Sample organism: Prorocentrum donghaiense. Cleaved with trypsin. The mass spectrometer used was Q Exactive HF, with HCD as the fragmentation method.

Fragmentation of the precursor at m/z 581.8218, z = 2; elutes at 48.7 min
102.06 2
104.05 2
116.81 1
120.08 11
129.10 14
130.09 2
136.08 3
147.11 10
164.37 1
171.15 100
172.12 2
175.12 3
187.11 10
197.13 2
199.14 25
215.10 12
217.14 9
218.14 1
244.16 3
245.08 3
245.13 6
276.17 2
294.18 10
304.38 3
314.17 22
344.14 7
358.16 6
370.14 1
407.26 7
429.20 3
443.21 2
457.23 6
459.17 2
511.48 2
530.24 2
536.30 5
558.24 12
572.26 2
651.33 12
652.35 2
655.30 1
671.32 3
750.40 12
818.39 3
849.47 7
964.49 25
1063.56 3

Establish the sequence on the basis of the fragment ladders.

Taking the precursor at m/z 581.8218 with its charge of 2+, we get a neutral mass of 1161.629 Da.

Beginning at water plus a proton (19.018), read the y ions from the C-terminus:
y1 147.11: +128.09 = K
y2 294.18: +147.07 = F
y3 407.26: +113.08 = L/I
y4 536.30: +129.04 = E
y5 651.33: +115.03 = D
y6 750.40: +99.07 = V
y7 849.47: +99.07 = V
y8 964.49: +115.02 = D
y9 1063.56: +99.07 = V
The whole peptide (MH+) lies 99.08 above the last y ion, matching V

In the b series, reading runs from the N-terminus and begins at a proton (1.007):
b2 199.14: +198.13 = a mass that would fit V + V
b3 314.17: +115.03 = D

Spectrum assigned to VVDVVDELFK (calc. 1161.628 Da). The ladders do not distinguish L from I.

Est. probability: 99%
What each peak is: 147.11 [y1], 294.18 [y2], 407.26 [y3], 536.30 [y4], 651.33 [y5], 750.40 [y6], 849.47 [y7], 964.49 [y8], 1063.56 [y9], 199.14 [b2], 314.17 [b3], 129.10 [y1-H2O], 130.09 [y1-NH3], 276.17 [y2-H2O], 171.15 [a2], 187.11 [internal VD-CO], 215.10 [internal VD], 245.08 [internal DE], 344.14 [internal VDE], 358.16 [internal DEL], 429.20 [internal DVVD], 443.21 [internal VVDE], 457.23 [internal VDEL], 102.06 [Imm-E], 120.08 [Imm-F]